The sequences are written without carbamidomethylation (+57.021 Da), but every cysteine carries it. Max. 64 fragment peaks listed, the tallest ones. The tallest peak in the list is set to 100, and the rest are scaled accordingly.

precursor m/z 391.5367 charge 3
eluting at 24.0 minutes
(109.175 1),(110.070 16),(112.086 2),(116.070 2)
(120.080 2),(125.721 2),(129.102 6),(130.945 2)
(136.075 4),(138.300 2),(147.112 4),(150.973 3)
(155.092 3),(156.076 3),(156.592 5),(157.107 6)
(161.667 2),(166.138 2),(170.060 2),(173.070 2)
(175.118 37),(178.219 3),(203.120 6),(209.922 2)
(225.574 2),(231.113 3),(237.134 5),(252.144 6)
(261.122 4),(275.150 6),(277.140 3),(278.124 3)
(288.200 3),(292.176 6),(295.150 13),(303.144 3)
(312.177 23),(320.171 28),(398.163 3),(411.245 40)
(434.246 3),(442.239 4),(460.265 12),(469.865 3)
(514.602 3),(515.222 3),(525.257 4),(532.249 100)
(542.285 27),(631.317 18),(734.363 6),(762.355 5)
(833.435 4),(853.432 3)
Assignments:
175.12 y1 +R
312.18 y2 +H
156.59 y2++
411.25 y3 +V
542.29 y4 +M
853.43 y7 +PDV
320.17 b2 +RY
532.25 b4 +PD
631.32 b5 +V
762.36 b6 +M
157.11 y1-H2O
295.15 y2-NH3
525.26 y4-NH3
303.14 b2-NH3
515.22 b4-NH3
292.18 a2
734.36 a6
203.12 int(VM-CO)
231.11 int(VM)
237.13 int(VH)
261.12 int(YP)
110.07 H immonium
112.09 R-NH3 immonium
136.08 Y immonium
Match: RYPDVMVHR 99%
Modifications: none | Chemical formula: C51H81N17O13S | Calculated mass: 1171.5920 Da | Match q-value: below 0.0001 | Protein match: Ribonuclease R (rnr, A5FL71) | Taxon: Flavobacterium johnsoniae

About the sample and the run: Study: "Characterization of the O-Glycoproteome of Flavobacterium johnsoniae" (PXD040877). The sample comes from Flavobacterium johnsoniae UW101. Recorded for this sample: strain: UW101; extract: SDS-PAGE gel bands, trypsin digest. Peptides were generated by digestion with trypsin. Source instrument: Orbitrap Fusion Lumos.